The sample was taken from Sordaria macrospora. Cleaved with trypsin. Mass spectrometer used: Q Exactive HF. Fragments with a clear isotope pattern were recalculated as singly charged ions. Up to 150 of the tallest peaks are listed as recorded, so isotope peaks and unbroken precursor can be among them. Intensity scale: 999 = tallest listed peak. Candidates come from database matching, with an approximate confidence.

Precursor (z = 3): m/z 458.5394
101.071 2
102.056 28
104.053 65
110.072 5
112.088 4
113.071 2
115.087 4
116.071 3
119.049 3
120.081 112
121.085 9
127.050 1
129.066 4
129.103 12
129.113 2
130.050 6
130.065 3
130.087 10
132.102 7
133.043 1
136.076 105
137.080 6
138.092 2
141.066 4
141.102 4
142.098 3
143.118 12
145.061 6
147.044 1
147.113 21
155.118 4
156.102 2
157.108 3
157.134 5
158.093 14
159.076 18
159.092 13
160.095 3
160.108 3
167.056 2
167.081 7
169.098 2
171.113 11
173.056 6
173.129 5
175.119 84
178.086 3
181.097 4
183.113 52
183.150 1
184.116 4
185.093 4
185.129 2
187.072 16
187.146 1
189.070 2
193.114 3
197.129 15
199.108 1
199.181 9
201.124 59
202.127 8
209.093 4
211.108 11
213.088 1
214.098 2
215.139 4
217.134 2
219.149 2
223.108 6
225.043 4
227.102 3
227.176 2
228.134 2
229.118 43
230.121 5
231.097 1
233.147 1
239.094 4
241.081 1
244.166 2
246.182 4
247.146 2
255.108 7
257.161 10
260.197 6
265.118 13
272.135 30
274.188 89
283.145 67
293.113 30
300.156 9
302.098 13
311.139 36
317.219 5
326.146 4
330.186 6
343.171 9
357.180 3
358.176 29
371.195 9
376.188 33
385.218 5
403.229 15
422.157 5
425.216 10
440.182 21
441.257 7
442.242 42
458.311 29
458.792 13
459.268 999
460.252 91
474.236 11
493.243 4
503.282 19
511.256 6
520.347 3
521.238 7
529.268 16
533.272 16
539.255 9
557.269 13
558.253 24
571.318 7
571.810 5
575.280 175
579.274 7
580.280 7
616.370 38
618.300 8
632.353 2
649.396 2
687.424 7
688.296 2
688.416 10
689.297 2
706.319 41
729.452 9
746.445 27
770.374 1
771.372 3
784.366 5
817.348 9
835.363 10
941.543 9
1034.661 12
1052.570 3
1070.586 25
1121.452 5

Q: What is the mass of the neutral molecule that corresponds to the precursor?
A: Taking the proton mass 1.00728 off the m/z and then multiplying by 3 gives 1372.596 Da.

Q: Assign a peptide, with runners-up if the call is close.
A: EVFYEMN(+0.98)GEVR [secure]

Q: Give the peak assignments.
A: 175.119 y1; 274.188 y2; 403.229 y3; 460.252 y4; 575.280 y5; 706.319 y6; 835.363 y7; 229.118 b2; 376.188 b3; 539.255 b4; 157.108 y1-H2O; 158.093 y1-NH3; 257.161 y2-NH3; 385.218 y3-H2O; 193.114 y3-H2O²⁺; 442.242 y4-H2O; 557.269 y5-H2O; 558.253 y5-NH3; 689.297 y6-NH3; 817.348 y7-H2O; 211.108 b2-H2O; 358.176 b3-H2O; 521.238 b4-H2O; 102.056 a1; 201.124 a2; 511.256 a4; 145.061 internal N(+0.98)G-CO; 159.076 internal GE-CO; 173.056 internal N(+0.98)G; 187.072 internal GE; 219.149 internal VF-CO; 247.146 internal VF; 265.118 internal YE-CO; 283.145 internal FY-CO; 293.113 internal YE; 302.098 internal N(+0.98)GE; 311.139 internal FY; 440.182 internal FYE; 104.053 immonium M; 112.088 immonium R-NH3; 120.081 immonium F; 129.113 immonium R; 136.076 immonium Y; 121.085 immonium F isotope; 137.080 immonium Y isotope; 202.127 a2 isotope; 230.121 b2 isotope

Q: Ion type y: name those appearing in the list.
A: y1, y2, y3, y4, y5, y6 and y7.

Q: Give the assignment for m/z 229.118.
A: Assignment for m/z 229.118: b2, i.e. the first 2 residues (EV), charge 1+.